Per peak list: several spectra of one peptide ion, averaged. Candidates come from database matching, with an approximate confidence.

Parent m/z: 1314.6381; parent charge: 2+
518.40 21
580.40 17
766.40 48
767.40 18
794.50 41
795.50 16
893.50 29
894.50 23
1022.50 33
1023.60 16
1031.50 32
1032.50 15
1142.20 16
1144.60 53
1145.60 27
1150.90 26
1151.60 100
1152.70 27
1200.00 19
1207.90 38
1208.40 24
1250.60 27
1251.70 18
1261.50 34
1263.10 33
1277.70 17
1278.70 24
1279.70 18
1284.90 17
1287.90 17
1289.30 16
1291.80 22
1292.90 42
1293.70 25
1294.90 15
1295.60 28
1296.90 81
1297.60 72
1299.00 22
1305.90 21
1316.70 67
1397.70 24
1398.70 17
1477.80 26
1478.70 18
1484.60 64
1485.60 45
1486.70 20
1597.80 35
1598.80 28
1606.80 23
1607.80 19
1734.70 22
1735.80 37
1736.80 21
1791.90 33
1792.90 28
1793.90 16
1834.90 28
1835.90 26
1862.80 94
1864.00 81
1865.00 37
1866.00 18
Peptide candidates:
1. TLLHDADAGHLSFVEEVFENQTR - almost certain
Monoisotopic mass: 2627.2616 Da; Bonds covered: 13 of 22
Explained peaks:
518.40 y4
580.40 b5
766.40 b7
767.40 b7 isotope
794.50 y6
795.50 y6 isotope
893.50 y7
1022.50 y8
1023.60 y8 isotope
1031.50 b10
1032.50 b10 isotope
1142.20 y20-H2O(2+)
1144.60 b11
1145.60 b11 isotope
1151.60 y9
1152.70 y9 isotope
1207.90 y21(2+)
1250.60 y10
1251.70 y10 isotope
1305.90 prec-H2O(2+)
1397.70 y11
1398.70 y11 isotope
1477.80 b14
1478.70 b14 isotope
1484.60 y12
1485.60 y12 isotope
1597.80 y13
1598.80 y13 isotope
1606.80 b15
1607.80 b15 isotope
1735.80 b16
1736.80 b16 isotope
1791.90 y15
1792.90 y15 isotope
1834.90 b17
1835.90 b17 isotope
1862.80 y16
1864.00 y16 isotope

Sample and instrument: Sample source (organism): Rattus norvegicus. Fragmentation was done with CID. Fragment m/z values are accurate only to about 0.5.